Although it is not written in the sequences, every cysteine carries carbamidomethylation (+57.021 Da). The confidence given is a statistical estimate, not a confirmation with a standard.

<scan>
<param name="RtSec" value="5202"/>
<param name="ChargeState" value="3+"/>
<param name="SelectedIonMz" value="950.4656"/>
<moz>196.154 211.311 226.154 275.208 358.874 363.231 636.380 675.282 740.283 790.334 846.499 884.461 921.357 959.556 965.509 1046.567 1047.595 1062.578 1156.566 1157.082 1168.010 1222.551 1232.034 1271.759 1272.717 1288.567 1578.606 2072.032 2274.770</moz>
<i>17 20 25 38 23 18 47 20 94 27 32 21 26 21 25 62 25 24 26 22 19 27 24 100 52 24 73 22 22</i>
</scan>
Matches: {"GTFTMHMDHYEEVPKSISEEIIKK": "probable"}
Elemental formula: C126H197N31O40S2
Calculated monoisotopic mass: 2848.3776 Da
Intensity explained: 52%
Bonds covered: 7 of 23
Source protein: Elongation factor G (fusA, A0ABN3ZF15)
Location: 665-688
Organism: Bacillus atrophaeus
Order not shown by the fragments: G1-M5, M7-D8, H9-E12, P14-I17, S18-I22
Peak annotations:
mz,ion
275.208,y2
846.499,y7
1271.759,y11
636.380,y11^2
1156.566,y19^2
675.282,b6
921.357,b8
740.283,b12^2
1578.606,b13
1222.551,b21-H2O^2
226.154,int PK

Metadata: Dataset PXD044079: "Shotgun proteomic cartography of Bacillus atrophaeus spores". Sample origin: Bacillus atrophaeus ATCC 9372. Sample conditions: strain: ATCC 9372; material: spores; extract: SDS-PAGE single band, trypsin digest. enzyme=trypsin. Mass spectrometer used: Q Exactive HF.